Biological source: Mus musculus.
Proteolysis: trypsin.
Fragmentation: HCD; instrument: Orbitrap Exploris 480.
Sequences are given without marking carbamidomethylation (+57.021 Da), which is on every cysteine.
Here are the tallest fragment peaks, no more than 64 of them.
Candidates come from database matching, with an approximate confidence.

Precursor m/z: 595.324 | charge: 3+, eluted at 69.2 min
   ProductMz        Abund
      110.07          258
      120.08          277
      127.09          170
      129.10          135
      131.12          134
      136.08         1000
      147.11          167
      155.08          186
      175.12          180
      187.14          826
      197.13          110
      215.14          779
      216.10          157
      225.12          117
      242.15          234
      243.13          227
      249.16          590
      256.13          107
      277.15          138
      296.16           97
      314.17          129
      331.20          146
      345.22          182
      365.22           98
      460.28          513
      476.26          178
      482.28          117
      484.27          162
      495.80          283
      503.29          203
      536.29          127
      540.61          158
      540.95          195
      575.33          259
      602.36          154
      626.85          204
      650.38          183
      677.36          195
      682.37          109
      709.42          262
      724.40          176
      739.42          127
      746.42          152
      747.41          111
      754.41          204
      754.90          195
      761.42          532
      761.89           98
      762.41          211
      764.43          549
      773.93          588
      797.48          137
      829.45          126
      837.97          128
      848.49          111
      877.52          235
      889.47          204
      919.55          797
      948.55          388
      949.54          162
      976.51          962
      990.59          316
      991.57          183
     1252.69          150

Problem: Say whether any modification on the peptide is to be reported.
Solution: Yes. The peptide carries the following: deamidation on N6.

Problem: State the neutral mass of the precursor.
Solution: Using (m/z − 1.00728) × 3, the mass is 1782.950 Da.

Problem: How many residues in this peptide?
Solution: It has 16 residues.

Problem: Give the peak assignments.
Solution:
y1	175.12
y3	345.22
y4	482.28
y6	709.42
y8	919.55
y8^2	460.28
y9	990.59
y9^2	495.80
y11	1252.69
y11^2	626.85
y12^2	677.36
y13^3	484.27
y14^2	754.41
b2	277.15
a2	249.16
int. GPT	256.13
int. PIINH	575.33
imm H	110.07
imm F	120.08
imm Y	136.08

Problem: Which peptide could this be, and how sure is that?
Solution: LYGPTN(+0.98)FAPIINHVAR
Probability correct: 95%